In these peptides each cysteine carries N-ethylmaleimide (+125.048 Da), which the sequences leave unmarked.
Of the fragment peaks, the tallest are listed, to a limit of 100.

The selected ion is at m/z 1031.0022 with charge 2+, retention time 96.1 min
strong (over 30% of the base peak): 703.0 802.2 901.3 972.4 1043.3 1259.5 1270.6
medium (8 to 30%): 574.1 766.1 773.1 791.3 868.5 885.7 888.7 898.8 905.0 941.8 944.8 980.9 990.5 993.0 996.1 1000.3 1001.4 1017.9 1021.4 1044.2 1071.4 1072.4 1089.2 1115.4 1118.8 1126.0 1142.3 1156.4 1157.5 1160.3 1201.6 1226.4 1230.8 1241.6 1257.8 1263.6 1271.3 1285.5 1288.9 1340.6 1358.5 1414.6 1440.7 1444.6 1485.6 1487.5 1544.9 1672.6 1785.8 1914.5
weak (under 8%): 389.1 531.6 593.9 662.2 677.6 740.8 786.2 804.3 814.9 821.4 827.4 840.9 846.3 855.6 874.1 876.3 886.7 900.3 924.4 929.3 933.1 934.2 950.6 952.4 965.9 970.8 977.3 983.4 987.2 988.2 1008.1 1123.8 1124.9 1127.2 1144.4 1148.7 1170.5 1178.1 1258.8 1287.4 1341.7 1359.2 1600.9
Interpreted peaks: 389.1 = y3 | 574.1 = y5 | 703.0 = y6 | 802.2 = y7 | 901.3 = y8 | 972.4 = y9 | 1043.3 = y10 | 1156.4 = y11 | 1285.5 = y12 | 1414.6 = y13 | 1485.6 = y14 | 944.8 = y18 2+ | 905.0 = b9 | 1089.2 = b11 | 1160.3 = b12 | 1259.5 = b13 | 1358.5 = b14 | 1487.5 = b15 | 1672.6 = b17 | 1785.8 = b18 | 1000.3 = b10-H2O | 1142.3 = b12-H2O | 1044.2 = y10 13C
Peptide call: TANSSDAEEIAAVVEGQIEK (prob. 99%)
Modified residues: none; Calculated monoisotopic mass: 2059.9910 Da; Mass error: -0.5 ppm; Matched intensity: 45%; Bond coverage: 13 of 19; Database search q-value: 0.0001; Measured neutral mass: 2059.990 Da

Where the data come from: The protease here was trypsin. Setup: Orbitrap Fusion Lumos, CID. Fragment m/z values are accurate only to about 0.5.